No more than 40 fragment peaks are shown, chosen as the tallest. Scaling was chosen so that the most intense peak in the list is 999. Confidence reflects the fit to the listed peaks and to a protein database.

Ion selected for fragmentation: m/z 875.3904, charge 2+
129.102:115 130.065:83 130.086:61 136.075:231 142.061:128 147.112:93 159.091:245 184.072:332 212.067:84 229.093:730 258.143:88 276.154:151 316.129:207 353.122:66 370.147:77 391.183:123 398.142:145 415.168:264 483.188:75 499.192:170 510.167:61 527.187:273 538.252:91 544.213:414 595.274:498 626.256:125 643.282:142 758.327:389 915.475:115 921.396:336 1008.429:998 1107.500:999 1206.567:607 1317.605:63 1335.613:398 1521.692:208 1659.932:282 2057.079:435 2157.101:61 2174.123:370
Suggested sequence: [+57.0215]-GNWEVVSYYGFDEK
ID confidence: 0.25
Close rivals: none
Peak annotations:
129.102 y_1-18
130.086 y_1-17
136.075 immonium Y
147.112 y_1
159.091 immonium W
212.067 b_2-17
229.093 b_2
258.143 y_2-18
276.154 y_2
316.129 WE internal
391.183 y_3
398.142 b_3-17
415.168 b_3
483.188 YGFD internal
527.187 b_4-17
538.252 y_4
544.213 b_4
595.274 y_5
626.256 b_5-17
643.282 b_5
758.327 y_6
921.396 y_7
1008.429 y_8
1107.500 y_9
1206.567 y_10
1317.605 y_11-18
1335.613 y_11
1521.692 y_12

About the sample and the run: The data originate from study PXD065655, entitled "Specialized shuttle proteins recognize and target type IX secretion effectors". Sampled organism(s): Flavobacterium johnsoniae. Sample details: strain: CJ1827 (streptomycin-resistant derivative of ATCC 17061); material: cell lysate; medium: Casitone Yeast Extract (CYE); extract: anti-GFP co-immunoprecipitation after DSSO cross-linking. The digestion used trypsin. Acquisition instrument: Q Exactive Plus. Note that fragments of known charge are reported as if singly charged.